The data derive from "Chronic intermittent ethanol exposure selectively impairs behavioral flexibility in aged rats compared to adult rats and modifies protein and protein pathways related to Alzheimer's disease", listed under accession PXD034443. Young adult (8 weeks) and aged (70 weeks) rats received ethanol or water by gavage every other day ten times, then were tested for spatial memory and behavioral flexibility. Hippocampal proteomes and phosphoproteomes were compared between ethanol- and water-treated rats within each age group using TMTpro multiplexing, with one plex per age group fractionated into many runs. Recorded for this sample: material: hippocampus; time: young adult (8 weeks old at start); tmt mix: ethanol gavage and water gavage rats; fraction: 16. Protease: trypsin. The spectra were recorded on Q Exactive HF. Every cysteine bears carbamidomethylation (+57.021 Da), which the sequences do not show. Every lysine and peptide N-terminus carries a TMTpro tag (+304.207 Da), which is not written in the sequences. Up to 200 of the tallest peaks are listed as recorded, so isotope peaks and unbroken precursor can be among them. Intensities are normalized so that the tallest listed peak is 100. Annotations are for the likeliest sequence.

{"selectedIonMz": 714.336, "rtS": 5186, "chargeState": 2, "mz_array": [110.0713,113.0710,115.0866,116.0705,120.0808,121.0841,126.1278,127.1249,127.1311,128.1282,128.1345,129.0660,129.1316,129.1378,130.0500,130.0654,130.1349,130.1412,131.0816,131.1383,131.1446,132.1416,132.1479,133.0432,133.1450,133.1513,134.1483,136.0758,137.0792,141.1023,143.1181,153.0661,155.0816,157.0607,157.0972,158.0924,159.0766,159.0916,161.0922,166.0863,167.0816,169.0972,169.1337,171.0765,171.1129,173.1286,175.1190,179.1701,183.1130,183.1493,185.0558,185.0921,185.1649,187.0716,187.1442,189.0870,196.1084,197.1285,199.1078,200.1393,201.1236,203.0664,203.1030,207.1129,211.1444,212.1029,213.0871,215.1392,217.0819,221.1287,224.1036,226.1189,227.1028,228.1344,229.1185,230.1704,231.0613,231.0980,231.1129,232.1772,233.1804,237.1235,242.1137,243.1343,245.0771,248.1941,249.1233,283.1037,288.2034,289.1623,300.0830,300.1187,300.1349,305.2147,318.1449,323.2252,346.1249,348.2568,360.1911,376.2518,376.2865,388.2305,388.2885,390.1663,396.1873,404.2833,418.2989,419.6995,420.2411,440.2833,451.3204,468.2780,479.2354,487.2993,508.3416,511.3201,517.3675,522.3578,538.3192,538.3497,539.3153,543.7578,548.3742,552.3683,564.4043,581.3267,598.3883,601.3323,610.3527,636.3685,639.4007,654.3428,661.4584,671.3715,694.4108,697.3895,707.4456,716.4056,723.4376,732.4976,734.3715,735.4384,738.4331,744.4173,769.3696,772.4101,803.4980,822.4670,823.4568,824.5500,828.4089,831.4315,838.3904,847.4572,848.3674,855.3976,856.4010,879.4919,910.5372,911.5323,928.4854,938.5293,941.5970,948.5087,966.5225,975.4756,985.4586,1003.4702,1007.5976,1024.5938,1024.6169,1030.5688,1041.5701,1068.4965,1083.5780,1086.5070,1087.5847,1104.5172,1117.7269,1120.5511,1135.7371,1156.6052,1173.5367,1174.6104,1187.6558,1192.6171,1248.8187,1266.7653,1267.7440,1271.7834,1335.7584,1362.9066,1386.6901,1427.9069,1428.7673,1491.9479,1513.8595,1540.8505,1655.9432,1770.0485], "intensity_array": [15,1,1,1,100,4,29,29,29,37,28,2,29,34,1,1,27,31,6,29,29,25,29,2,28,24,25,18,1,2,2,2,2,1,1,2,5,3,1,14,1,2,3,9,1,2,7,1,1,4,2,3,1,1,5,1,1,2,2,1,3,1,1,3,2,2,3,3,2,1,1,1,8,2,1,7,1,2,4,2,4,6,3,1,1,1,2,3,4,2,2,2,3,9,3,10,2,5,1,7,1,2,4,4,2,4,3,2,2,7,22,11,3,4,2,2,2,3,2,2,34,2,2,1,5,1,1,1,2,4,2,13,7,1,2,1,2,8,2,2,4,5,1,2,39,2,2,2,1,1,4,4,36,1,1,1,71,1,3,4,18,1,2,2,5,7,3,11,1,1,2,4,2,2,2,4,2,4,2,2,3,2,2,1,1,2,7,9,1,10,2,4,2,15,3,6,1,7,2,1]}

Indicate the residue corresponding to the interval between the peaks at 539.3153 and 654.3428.
Difference 115.0275, in line with aspartate (D) (residue mass 115.0269).

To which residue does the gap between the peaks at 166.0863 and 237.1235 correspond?
The residue mass of alanine (A) is 71.0371, which matches the gap of 71.0372.

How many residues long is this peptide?
10 residues long.

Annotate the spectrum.
  166.09 y1 +F
  237.12 y2 +A
  468.28 b1 +Y
  539.32 b2 +A
  654.34 b3 +D
  769.37 b4 +D
  856.40 b5 +S
  1003.47 b6 +F
  1104.52 b7 +T
  838.39 b5-H2O
  985.46 b6-H2O
  1086.51 b7-H2O
  1173.54 b8-H2O
  440.28 a1
  511.32 a2
  828.41 a5
  975.48 a6
  131.08 internal-SA-CO
  159.08 internal-SA
  161.09 internal-TS-CO
  171.08 internal-TS-H2O
  185.06 internal-DS-H2O
  187.07 internal-AD
  189.09 internal-TS
  203.07 internal-DS
  221.13 internal-FT-CO
  231.06 internal-DD
  231.11 internal-FT-H2O
  249.12 internal-FT
  120.08 imm. F
  136.08 imm. Y
  305.21 intact tag
  126.13 reporter
  127.12 reporter
  127.13 reporter
  128.13 reporter
  128.13 reporter
  129.13 reporter
  129.14 reporter
  130.13 reporter
  130.14 reporter
  131.14 reporter
  131.14 reporter
  132.14 reporter
  132.15 reporter
  133.15 reporter
  133.15 reporter
  134.15 reporter
  121.08 imm. F iso1
  137.08 imm. Y iso1

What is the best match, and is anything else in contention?
YADDSFTSAF
Reliability: 99%

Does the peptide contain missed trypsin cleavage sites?
No site was missed.